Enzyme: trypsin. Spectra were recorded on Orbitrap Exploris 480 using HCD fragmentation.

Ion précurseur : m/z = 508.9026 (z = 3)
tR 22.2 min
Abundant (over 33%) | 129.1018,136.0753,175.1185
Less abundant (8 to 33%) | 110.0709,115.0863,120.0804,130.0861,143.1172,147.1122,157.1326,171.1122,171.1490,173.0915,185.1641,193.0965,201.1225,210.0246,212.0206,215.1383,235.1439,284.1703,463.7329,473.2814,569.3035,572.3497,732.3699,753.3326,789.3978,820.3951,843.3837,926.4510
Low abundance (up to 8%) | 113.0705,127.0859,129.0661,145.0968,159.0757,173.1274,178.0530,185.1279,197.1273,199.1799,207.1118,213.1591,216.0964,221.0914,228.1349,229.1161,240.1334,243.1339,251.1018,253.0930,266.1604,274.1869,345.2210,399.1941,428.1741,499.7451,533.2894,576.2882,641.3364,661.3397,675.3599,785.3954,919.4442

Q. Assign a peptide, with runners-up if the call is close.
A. IGYDNTEYGIDHK
Chance of being right: 99%

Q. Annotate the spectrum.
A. 110.07 (immonium H) | 129.10 (y1-H2O+) | 130.09 (y1-NH3+) | 136.08 (immonium Y) | 143.12 (a2+) | 147.11 (y1+) | 171.11 (b2+) | 266.16 (y2-H2O+) | 284.17 (y2+) | 399.19 (y3+) | 569.30 (y5+) | 732.37 (y6+)

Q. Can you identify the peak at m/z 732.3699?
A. That's y6+ at m/z 732.3699, in other words the last 6 residues (YGIDHK), charge 1+.

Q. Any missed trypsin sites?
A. Missed cleavages: none.